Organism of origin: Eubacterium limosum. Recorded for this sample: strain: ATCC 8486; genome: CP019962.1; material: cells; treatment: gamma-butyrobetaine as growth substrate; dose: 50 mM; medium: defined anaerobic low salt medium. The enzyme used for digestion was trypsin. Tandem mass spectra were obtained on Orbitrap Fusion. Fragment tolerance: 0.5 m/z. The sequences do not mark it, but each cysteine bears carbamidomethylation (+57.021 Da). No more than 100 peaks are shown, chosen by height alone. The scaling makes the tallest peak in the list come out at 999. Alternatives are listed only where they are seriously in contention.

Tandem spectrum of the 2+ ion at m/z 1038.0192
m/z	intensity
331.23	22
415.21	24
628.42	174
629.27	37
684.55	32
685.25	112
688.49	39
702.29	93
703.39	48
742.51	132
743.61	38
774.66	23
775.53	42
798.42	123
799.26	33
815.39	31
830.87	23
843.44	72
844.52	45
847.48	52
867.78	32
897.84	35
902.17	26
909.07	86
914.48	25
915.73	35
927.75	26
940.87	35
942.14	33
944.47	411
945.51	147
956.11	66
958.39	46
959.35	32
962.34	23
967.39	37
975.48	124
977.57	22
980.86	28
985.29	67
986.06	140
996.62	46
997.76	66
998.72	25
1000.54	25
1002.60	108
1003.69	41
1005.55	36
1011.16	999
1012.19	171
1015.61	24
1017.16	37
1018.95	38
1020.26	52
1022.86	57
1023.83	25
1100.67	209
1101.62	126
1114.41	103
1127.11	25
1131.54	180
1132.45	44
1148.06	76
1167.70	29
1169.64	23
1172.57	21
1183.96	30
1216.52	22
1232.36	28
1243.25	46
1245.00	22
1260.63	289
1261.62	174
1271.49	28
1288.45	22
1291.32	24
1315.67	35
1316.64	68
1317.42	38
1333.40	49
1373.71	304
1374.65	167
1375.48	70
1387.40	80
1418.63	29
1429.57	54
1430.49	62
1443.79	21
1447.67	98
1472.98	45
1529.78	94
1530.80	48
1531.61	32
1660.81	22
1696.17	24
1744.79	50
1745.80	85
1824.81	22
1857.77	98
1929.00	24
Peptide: NANDMGVICGVTTNPSLIAK 0.99
PTMs: only the fixed ones
Elemental formula: C86H147N25O30S2
Theoretical neutral mass: 2074.0187 Da
Precursor mass error: +2.5 ppm
Order not fixed by the main ion series: N1-D4, G6-V7, G10-V11, P15-L17
Labelled peaks: y3 (331.23) | y6 (628.42) | y7 (742.51) | y8 (843.44) | y9 (944.47) | y11 (1100.67) | y12 (1260.63) | y13 (1373.71) | y15 (1529.78) | y16 (1660.81) | b4 (415.21) | b7 (702.29) | b8 (815.39) | b9 (975.48) | b11 (1131.54) | b14 (1447.67) | b17 (1744.79) | b18 (1857.77) | b19 (1929.00) | b7-NH3 (685.25) | b8-NH3 (798.42) | b9-NH3 (958.39) | b11-NH3 (1114.41) | b13-H2O (1315.67) | b13-NH3 (1316.64) | b14-H2O (1429.57) | y6 iso1 (629.27) | b7 iso1 (703.39) | y7 iso1 (743.61) | b8-NH3 iso1 (799.26) | y8 iso1 (844.52) | b9-NH3 iso1 (959.35) | y11 iso1 (1101.62) | b11 iso1 (1132.45) | y12 iso1 (1261.62) | y13 iso1 (1374.65) | y15 iso1 (1530.80)